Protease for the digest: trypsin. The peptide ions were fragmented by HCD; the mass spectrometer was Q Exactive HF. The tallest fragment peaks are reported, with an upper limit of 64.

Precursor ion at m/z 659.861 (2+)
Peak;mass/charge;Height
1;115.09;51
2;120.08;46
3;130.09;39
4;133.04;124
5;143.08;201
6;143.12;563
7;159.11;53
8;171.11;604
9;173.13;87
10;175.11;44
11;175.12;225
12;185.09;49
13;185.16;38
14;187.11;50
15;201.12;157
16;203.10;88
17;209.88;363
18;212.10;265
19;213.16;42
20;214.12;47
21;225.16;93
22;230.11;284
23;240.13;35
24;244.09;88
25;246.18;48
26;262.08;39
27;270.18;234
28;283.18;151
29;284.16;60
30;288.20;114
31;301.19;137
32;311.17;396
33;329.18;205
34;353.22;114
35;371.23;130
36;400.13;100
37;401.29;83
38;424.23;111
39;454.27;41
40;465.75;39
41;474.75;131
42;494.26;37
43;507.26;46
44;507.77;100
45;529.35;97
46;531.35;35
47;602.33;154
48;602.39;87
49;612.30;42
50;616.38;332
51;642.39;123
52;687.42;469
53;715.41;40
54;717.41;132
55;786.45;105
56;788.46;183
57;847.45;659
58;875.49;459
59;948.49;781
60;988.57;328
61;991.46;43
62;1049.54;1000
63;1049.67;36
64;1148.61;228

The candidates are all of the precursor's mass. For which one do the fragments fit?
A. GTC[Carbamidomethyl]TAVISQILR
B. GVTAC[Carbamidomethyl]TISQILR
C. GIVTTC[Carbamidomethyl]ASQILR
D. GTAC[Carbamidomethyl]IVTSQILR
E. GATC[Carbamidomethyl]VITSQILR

Answer: C, GIVTTC[Carbamidomethyl]ASQILR.

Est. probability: 99%
Interpreted peaks:
| m/z | ion |
|---|---|
| 133.04 | immonium C(cam) |
| 143.12 | a2 |
| 171.11 | b2 |
| 173.13 | int(VT-CO) |
| 175.11 | int(TT-CO) |
| 175.12 | y1 |
| 185.09 | int(TT-H2O) |
| 185.16 | int(IV-CO) |
| 201.12 | int(VT) |
| 203.10 | int(TT) |
| 213.16 | int(IV) |
| 262.08 | int(TC[Carbamidomethyl]) |
| 270.18 | b3 |
| 288.20 | y2 |
| 311.17 | int(SQI-H2O) |
| 329.18 | int(SQI) |
| 353.22 | b4-H2O |
| 371.23 | b4 |
| 401.29 | y3 |
| 424.23 | y7++ |
| 454.27 | b5-H2O |
| 465.75 | y8-H2O++ |
| 474.75 | y8++ |
| 529.35 | y4 |
| 616.38 | y5 |
| 687.42 | y6 |
| 847.45 | y7 |
| 948.49 | y8 |
| 1049.54 | y9 |
| 1148.61 | y10 |